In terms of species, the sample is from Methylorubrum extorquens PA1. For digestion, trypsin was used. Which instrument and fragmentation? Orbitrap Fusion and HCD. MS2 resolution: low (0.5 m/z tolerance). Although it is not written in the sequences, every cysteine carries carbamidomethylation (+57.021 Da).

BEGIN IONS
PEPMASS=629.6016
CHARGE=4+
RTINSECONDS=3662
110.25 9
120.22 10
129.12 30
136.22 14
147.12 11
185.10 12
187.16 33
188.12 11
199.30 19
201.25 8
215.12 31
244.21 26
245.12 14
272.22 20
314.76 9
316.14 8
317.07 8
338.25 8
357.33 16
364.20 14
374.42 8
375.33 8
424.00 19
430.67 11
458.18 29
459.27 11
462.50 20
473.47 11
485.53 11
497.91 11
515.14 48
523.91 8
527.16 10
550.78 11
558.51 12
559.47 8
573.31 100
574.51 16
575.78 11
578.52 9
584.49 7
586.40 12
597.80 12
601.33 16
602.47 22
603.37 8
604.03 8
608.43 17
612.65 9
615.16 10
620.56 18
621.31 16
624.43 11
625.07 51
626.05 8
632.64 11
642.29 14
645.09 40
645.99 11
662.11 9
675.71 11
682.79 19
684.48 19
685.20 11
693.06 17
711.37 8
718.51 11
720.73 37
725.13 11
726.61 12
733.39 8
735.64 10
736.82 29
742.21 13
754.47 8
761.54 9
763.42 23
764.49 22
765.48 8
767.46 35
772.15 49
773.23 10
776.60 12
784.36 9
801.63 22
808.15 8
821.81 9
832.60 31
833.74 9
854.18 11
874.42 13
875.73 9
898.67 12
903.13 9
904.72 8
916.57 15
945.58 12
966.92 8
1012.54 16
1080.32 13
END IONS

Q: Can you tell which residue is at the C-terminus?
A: Lysine [K].

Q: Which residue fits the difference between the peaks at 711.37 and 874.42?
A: Peak-to-peak difference 163.05; matches tyrosine (Y), residue mass 163.06.

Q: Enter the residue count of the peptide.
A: 23 residues long.

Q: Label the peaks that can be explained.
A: 110.25 is imm(H), 120.22 is imm(F), 129.12 is y1-H2O, 136.22 is imm(Y), 147.12 is y1, 244.21 is y2, 357.33 is y3, 364.20 is b3, 515.14 is y15(3+), 624.43 is y12(2+), 684.48 is y6, 693.06 is y13(2+), 711.37 is b6, 720.73 is b20(3+), 772.15 is y15(2+), 821.81 is y16(2+), 874.42 is b7, 903.13 is y17(2+), 916.57 is b17(2+), 1080.32 is b20(2+)

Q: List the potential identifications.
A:
1. ILHEAFYVASHGRPGPVVIDLPK (99%)